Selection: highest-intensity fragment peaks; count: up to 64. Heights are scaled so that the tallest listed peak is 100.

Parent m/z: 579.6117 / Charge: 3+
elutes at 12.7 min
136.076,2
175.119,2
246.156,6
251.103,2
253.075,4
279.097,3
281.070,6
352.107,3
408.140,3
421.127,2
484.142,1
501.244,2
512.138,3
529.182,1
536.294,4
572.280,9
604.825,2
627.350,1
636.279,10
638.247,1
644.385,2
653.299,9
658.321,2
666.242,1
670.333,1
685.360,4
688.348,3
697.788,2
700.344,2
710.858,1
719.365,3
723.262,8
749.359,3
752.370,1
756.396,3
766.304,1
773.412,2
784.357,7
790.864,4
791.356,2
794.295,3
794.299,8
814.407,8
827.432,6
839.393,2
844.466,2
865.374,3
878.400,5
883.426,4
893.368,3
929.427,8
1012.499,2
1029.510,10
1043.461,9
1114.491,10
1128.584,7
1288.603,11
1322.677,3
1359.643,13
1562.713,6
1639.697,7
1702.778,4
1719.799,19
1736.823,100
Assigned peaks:
mz,ion
175.119,y(1)
529.182,b(4)
536.294,y(10)^2+
604.825,y(11)^2+
627.350,y(5)-17
638.247,a(5)
644.385,y(5)
666.242,b(5)
710.858,y(13)-17^2+
719.365,y(13)^2+
723.262,b(6)
756.396,y(6)-17
766.304,a(7)
794.299,b(7)
827.432,y(7)-17
844.466,y(7)
865.374,a(8)
893.368,b(8)
1322.677,y(12)
1562.713,b(14)
1736.823,parent
Leading candidate: C[Pyro-carbamidomethyl]RDNHGAVAEEALRR
Assignment confidence: 75%
Neutral mass: 1735.813 Da

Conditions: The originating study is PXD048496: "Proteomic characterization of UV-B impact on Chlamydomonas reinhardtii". organism=Chlamydomonas reinhardtii. Sample conditions: material: cells, membrane-enriched pellet; treatment: control (UV-B blocked); time: 16 h; medium: High Salt Medium. Protein digestion was performed with trypsin. The mass spectrometer was Q Exactive HF.